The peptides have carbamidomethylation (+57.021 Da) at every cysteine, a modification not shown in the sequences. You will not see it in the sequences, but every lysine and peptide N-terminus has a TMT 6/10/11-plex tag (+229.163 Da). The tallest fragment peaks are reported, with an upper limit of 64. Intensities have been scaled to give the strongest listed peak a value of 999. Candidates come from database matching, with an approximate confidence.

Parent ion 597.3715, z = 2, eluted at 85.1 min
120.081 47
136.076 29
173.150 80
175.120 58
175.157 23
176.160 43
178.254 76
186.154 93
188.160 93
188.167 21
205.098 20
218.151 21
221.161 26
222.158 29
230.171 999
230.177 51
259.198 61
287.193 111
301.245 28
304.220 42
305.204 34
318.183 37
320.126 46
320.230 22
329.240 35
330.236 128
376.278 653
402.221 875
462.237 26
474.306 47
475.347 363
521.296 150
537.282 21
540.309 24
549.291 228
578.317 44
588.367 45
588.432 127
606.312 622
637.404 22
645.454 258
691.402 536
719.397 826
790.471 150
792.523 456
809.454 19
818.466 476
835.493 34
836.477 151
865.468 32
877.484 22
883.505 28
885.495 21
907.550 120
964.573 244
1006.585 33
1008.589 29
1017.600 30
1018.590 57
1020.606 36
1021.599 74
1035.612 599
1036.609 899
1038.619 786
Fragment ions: 120.081 Imm-F | 205.098 int FG | 230.171 whole tag | 259.198 a1 | 287.193 b1 | 318.183 int FGL | 320.126 int DFG | 376.278 y1 | 402.221 b2 | 475.347 y2 | 521.296 a3 | 549.291 b3 | 578.317 a4 | 588.367 p-H2O 2+ | 588.432 y3 | 606.312 b4 | 645.454 y4 | 691.402 a5 | 719.397 b5 | 790.471 a6 | 792.523 y5 | 818.466 b6 | 907.550 y6
Best match: GDFGLVK
Estimated confidence: almost certain, 99%
Competing matches: nothing close
Elemental formula: C50[13C]8H94N10[15N]2O14; Calculated monoisotopic mass: 1192.7222 Da; Precursor mass error: +5.3 ppm; Bonds covered: 6 of 6; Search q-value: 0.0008; Source protein: Superoxide dismutase (Dhaf_1236, B8G178); Position in protein: 53-59

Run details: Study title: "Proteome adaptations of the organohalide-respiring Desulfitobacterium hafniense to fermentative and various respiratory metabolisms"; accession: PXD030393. Origin (species): Desulfitobacterium hafniense DCB-2. Experimental condition: strain: DCB-2; material: cells; extract: OFF-Gel peptide fraction; fraction: 06. Digestion enzyme: trypsin. The mass spectrometer used was Orbitrap Fusion Lumos, with HCD as the fragmentation method.